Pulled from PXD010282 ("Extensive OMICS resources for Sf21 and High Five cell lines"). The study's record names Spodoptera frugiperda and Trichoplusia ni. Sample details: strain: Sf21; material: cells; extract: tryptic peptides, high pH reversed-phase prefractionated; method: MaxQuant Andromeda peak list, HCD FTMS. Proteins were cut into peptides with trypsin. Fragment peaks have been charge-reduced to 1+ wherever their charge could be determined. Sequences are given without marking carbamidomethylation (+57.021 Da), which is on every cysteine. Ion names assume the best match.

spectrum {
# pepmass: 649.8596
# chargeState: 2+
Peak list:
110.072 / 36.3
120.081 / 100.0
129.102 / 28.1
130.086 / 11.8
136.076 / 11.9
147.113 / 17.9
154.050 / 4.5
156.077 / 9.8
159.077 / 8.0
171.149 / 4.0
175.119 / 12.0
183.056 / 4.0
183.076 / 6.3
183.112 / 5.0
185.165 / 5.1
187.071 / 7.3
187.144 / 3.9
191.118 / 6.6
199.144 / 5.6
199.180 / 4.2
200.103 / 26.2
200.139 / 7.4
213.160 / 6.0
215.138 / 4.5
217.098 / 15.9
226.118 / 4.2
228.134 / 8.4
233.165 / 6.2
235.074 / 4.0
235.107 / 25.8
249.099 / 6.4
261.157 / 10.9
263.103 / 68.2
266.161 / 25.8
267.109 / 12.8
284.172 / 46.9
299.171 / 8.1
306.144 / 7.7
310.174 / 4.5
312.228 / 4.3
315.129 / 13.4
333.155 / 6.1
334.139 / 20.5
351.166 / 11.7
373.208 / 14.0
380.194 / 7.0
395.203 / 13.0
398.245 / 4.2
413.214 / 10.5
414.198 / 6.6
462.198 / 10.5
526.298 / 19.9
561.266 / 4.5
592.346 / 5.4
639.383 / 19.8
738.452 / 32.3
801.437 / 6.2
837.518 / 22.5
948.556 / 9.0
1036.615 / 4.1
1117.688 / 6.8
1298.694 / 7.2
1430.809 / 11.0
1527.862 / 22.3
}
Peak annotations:
* 147.113 = y1 +K
* 284.172 = y2 +H
* 413.214 = y3 +E
* 526.298 = y4 +L
* 639.383 = y5 +I
* 738.452 = y6 +V
* 837.518 = y7 +V
* 1036.615 = y9 +AQ
* 263.103 = b2 +FD
* 334.139 = b3 +A
* 462.198 = b4 +Q
* 561.266 = b5 +V
* 129.102 = y1-H2O
* 130.086 = y1-NH3
* 266.161 = y2-H2O
* 395.203 = y3-H2O
* 948.556 = y8-NH3
* 235.107 = a2
* 306.144 = a3
* 159.077 = internal-DA-CO
* 171.149 = internal-VV-CO
* 185.165 = internal-VI-CO
* 187.071 = internal-DA
* 199.144 = internal-VV
* 200.103 = internal-AQ
* 200.139 = internal-QV-CO
* 213.160 = internal-VI
* 228.134 = internal-QV
* 249.099 = internal-EH-H2O
* 267.109 = internal-EH
* 299.171 = internal-AQV
* 312.228 = internal-VVI
* 315.129 = internal-DAQ
* 380.194 = internal-LEH
* 414.198 = internal-DAQV
* 110.072 = immonium H
* 120.081 = immonium F
Best candidate: FDAQVVILEHK
Estimated confidence: 0.99
Calculated mass: 1297.7030 Da
Precursor error: +1.2 ppm
Intensity explained: 76%
Observed mass: 1297.705 Da
Specificity: one end was not made by the enzyme
Order not fixed by the main ion series: F1-D2